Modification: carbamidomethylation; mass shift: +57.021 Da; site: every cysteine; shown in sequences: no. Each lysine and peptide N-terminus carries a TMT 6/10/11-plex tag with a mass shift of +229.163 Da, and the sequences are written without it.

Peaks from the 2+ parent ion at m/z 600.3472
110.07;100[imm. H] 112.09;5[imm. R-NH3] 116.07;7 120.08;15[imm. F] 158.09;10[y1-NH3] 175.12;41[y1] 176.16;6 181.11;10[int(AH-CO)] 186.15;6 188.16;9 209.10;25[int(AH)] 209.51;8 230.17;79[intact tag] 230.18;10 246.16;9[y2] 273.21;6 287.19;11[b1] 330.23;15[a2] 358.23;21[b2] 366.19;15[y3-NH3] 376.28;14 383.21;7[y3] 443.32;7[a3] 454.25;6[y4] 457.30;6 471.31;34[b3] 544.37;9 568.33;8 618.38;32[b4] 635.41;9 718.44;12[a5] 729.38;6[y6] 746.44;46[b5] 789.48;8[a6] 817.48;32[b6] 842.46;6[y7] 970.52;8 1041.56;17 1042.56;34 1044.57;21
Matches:
1. GALFQAHAR (99%)
Modified residues: only the fixed ones | Cleavages seen: 8 of 8 | Neutral mass: 1198.680 Da | Residues the ladder does not order: none

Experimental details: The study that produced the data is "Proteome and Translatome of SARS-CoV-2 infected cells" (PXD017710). Organism of origin: Homo sapiens. Conditions of this sample: run type: fraction series; material: cells; fraction: 7. The peptides result from digestion with trypsin. Note that the data were acquired on Q Exactive HF with HCD fragmentation.